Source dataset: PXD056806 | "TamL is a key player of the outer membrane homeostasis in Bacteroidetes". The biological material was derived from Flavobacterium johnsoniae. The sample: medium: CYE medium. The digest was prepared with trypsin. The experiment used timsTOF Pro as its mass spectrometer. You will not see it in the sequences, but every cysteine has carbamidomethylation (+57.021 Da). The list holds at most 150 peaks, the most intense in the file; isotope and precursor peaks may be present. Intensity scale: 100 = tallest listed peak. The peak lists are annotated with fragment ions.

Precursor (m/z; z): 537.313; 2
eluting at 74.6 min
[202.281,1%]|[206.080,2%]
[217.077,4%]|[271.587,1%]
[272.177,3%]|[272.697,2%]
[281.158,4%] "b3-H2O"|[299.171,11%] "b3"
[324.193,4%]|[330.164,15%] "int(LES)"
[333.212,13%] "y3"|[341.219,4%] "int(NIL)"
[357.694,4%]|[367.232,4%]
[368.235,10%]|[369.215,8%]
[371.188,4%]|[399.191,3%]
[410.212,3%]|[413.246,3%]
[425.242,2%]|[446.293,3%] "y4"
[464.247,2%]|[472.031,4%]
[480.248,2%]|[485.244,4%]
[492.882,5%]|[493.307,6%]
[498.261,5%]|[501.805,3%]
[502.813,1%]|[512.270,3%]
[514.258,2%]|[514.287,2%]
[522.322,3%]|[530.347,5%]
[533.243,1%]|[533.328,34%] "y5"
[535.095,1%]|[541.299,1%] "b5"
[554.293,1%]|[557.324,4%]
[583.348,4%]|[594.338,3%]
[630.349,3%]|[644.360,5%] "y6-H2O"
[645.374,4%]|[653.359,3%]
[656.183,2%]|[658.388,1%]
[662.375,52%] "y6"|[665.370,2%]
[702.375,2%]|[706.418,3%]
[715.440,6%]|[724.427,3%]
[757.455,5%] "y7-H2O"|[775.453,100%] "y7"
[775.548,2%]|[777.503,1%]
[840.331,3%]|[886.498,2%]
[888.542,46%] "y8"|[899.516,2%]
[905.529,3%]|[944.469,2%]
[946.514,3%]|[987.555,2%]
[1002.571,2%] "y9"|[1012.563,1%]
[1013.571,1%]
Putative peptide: ANILESISVK - very strong
PTMs: none; Formula: C47H84N12O16; Theoretical neutral mass: 1072.6128 Da; Bonds covered: 7 of 9; Observed mass: 1072.611 Da; Termini: one end was not made by the enzyme